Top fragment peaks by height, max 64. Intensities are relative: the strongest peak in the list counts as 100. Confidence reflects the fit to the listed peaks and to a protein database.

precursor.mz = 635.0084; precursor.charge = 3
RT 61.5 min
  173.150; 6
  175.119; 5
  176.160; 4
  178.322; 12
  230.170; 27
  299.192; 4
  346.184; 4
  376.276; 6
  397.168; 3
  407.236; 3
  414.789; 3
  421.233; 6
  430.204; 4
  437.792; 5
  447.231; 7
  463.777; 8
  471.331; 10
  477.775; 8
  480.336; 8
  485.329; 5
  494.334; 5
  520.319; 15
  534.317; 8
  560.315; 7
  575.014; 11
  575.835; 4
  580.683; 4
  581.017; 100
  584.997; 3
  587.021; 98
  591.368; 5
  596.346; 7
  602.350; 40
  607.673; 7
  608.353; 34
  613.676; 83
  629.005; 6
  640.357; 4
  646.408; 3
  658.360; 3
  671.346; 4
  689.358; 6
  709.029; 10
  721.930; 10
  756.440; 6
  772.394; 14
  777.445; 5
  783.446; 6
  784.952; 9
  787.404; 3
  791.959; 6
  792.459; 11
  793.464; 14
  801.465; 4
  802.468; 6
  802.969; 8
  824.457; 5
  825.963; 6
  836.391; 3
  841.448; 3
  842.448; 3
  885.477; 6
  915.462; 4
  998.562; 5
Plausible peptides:
#1 (+229.16)-S(+79.97)SK(+229.16)LIM(+15.99)ELTGGGR [80%]
#2 (+229.16)-SS(+79.97)K(+229.16)LIM(+15.99)ELTGGGR [15%]
From protein: Myozenin-1 (Myoz1, Q9JK37)
Protein positions: 15-27
Precursor neutral mass: 1902.003 Da
Fragment assignments for the first candidate: 175.119 -> y1, 230.170 -> intact tag, 346.184 -> y4, 397.168 -> b1, 421.233 -> b3++, 430.204 -> y5-NH3, 447.231 -> y5, 477.775 -> b4++, 485.329 -> b5-H3PO4++, 534.317 -> b5++, 560.315 -> y6, 602.350 -> precursor-H3PO4+++, 613.676 -> precursor-CH4SO+++, 629.005 -> precursor-H2O+++, 671.346 -> y7-H2O, 689.358 -> y7, 772.394 -> y8-CH4SO, 836.391 -> y8, 885.477 -> y9-CH4SO, 998.562 -> y10-CH4SO

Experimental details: The sample under study is from Mus musculus. Sample conditions: strain: C57BL/6J; material: quadriceps muscle; extract: TiO2 phosphopeptide enrichment (acetyl-lysine flow-through); sex: male; mixed groups: young, aged, aged + Corylin, pooled reference. The digest was prepared with trypsin. Instrument: Orbitrap Fusion Lumos.